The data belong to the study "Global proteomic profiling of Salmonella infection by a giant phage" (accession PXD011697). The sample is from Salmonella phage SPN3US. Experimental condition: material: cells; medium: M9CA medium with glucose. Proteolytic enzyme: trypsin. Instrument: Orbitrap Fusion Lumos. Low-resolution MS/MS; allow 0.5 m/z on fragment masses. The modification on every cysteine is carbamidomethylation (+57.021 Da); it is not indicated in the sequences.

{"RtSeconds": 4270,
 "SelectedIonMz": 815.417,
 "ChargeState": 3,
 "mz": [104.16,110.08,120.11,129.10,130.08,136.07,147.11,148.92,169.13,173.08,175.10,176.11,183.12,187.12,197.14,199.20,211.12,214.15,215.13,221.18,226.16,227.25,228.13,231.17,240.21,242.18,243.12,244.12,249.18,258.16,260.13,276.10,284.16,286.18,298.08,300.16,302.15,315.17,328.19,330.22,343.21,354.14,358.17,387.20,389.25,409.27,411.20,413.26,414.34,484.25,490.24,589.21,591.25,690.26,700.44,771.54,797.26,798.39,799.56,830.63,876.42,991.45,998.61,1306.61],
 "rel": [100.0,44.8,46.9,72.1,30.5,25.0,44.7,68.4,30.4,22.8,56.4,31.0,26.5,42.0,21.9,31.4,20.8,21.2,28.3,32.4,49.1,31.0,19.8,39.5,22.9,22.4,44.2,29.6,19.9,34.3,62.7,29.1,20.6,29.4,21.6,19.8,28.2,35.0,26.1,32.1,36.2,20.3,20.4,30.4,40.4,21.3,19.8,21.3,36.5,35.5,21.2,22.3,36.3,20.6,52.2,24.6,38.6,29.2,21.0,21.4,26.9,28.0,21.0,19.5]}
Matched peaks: 104.16 [immonium M], 110.08 [immonium H], 129.10 [y1-H2O+], 147.11 [y1+], 242.18 [b2-H2O+], 260.13 [b2+], 276.10 [y2+], 389.25 [y3+], 490.24 [y4+], 591.25 [y5+], 690.26 [y6+], 876.42 [y8+], 991.45 [y9+], 1306.61 [y12+]
Candidate sequences:
1. MQNSLLNTHVTTIDGEVTTLEK	almost certain, 99%
Molecular formula: C103H174N28O38S; Share of listed intensity explained: 27%; Cleavages seen: 10 of 21